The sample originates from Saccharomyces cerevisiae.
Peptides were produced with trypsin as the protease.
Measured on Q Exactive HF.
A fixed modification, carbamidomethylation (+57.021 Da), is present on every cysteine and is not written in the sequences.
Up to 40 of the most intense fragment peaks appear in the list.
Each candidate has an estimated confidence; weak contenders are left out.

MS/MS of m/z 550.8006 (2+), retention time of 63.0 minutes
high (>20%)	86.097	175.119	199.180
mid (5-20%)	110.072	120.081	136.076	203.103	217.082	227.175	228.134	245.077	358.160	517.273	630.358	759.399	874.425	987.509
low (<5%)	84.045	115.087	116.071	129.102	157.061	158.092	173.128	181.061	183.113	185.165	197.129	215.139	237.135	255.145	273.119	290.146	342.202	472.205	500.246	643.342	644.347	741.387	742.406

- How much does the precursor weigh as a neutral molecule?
  The calculation (m/z − 1.00728) × 2 returns 1099.587 Da.

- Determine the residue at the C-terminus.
  Arginine (R)

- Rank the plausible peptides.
  #1 ILDEINLDR, confident, 99%

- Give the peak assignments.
  84.045 E-H2O immonium, 86.097 L/I immonium, 158.092 y1-NH3, 175.119 y1, 199.180 a2, 217.082 int(DE-CO), 227.175 b2, 228.134 int(IN), 245.077 int(DE), 273.119 y2-NH3, 290.146 y2, 342.202 b3, 358.160 int(LDE), 472.205 int(DEIN), 500.246 y4-NH3, 517.273 y4, 630.358 y5, 741.387 y6-H2O, 759.399 y6, 874.425 y7, 987.509 y8

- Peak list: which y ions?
  y1, y2, y4, y5, y6, y7 and y8.

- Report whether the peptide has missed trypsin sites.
  None.

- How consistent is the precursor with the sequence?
  Taking 550.8009 as the calculated m/z, the error equals -0.6 ppm.